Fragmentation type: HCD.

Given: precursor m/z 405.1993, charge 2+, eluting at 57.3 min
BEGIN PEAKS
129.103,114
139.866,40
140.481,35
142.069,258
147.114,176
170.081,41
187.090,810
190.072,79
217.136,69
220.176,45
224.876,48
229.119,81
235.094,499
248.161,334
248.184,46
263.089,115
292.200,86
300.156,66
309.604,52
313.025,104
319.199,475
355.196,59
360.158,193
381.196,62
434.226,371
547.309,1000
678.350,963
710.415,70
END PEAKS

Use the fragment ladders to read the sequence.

The precursor ion at m/z 405.1993 carries charge 2+, so its neutral mass is 808.384 Da.

The y series is read from the C-terminus and starts from water plus a proton (19.018):
y1 147.114: +128.096 = K
y2 248.161: +101.047 = T
y3 319.199: +71.038 = A
y4 434.226: +115.027 = D
y5 547.309: +113.083 = L/I
y6 678.350: +131.041 = M
From the end of the y ladder to the whole peptide (MH+): 131.04 = M

The peptide that matches is MMLDATK, with a calculated mass of 808.382 Da. Telling L from I takes more than these masses.

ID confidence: 0.99
Marked peaks:
- y1-H2O, 129.103
- y1, 147.114
- LD internal, 229.119
- a2, 235.094
- y2, 248.161
- b2, 263.089
- LDA internal, 300.156
- y3, 319.199
- MLD internal, 360.158
- y4, 434.226
- y5, 547.309
- y6, 678.350